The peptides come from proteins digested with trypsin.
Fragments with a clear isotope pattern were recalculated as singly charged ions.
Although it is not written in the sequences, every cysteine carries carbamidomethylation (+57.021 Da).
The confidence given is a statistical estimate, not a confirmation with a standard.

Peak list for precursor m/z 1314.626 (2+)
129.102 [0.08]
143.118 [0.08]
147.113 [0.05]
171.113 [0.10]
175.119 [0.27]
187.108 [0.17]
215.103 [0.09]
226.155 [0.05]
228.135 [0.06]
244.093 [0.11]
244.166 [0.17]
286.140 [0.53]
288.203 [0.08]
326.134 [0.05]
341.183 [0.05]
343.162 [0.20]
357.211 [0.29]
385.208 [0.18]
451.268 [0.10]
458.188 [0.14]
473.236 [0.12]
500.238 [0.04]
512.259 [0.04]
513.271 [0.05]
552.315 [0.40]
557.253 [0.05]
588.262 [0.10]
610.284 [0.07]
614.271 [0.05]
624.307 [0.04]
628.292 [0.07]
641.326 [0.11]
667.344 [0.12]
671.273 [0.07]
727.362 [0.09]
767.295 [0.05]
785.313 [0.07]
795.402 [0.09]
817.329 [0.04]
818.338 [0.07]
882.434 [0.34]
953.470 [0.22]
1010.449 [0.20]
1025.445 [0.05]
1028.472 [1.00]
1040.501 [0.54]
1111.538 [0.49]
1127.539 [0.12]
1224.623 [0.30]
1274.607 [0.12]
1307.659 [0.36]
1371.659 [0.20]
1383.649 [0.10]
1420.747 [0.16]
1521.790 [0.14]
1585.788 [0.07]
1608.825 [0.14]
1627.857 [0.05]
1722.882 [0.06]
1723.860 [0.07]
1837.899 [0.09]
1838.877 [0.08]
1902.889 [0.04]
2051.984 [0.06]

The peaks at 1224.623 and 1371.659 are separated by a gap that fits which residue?
Gap: 147.036 | Match: methionine (M) with oxidation | Residue mass: 147.035

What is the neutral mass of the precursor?
M = (m/z − 1.00728) × 2 = 2627.237 Da.

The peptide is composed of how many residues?
24 residues in total.

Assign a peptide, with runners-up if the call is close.
GLDVQDVDNSTIM(ox)LASASQDTYIR
Match probability: 99%

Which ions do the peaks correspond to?
143.12 [a2], 171.11 [b2], 175.12 [y1], 187.11 [int DV-CO], 215.10 [int DV], 228.14 [int VQ], 244.09 [int QD], 286.14 [b3], 288.20 [y2], 343.16 [int DVQ], 357.21 [a4], 385.21 [b4], 451.27 [y3], 458.19 [int DVQD], 513.27 [b5], 552.32 [y4], 610.28 [b6-H2O], 628.29 [b6], 667.34 [y5], 727.36 [b7], 795.40 [y6], 882.43 [y7], 953.47 [y8], 1040.50 [y9], 1111.54 [y10], 1224.62 [y11], 1307.66 [y12-CH4SO], 1371.66 [y12], 1420.75 [y13-CH4SO], 1521.79 [y14-CH4SO], 1585.79 [y14], 1608.83 [y15-CH4SO], 1837.90 [y17-CH4SO], 2051.98 [y19-CH4SO]

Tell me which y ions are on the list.
y1, y2, y3, y4, y5, y6, y7, y8, y9, y10, y11, y12 and y14.